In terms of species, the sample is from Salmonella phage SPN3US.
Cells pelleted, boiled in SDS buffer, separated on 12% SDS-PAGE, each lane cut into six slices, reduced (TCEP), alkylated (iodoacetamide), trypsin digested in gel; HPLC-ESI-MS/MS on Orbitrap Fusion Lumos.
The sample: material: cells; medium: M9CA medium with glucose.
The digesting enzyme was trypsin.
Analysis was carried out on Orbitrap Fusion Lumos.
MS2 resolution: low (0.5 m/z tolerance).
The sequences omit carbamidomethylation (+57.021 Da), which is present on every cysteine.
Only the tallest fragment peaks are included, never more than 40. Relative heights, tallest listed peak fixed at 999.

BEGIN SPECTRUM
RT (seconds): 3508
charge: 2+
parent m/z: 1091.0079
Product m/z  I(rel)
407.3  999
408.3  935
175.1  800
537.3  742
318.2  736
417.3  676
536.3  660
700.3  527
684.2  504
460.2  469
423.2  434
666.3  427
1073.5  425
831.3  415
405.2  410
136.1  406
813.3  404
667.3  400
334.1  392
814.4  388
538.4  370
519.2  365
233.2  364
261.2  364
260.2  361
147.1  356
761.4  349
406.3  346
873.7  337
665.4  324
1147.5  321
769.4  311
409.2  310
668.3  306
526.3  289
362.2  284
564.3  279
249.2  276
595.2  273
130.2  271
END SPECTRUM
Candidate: FTSVFVTHDQEEATEVADR, probability 0.90
Modifications: none; Formula: C94H141N25O35; Explained intensity: 25%; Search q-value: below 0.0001; Neutral mass: 2180.001 Da
Peaks accounted for:
m/z 175.1: y_1
m/z 249.2: b_2
m/z 318.2: b_3-H2O
m/z 417.3: b_4-H2O
m/z 460.2: y_4
m/z 564.3: b_5-H2O
m/z 700.3: y_12(2+)
m/z 761.4: y_7
m/z 1147.5: y_10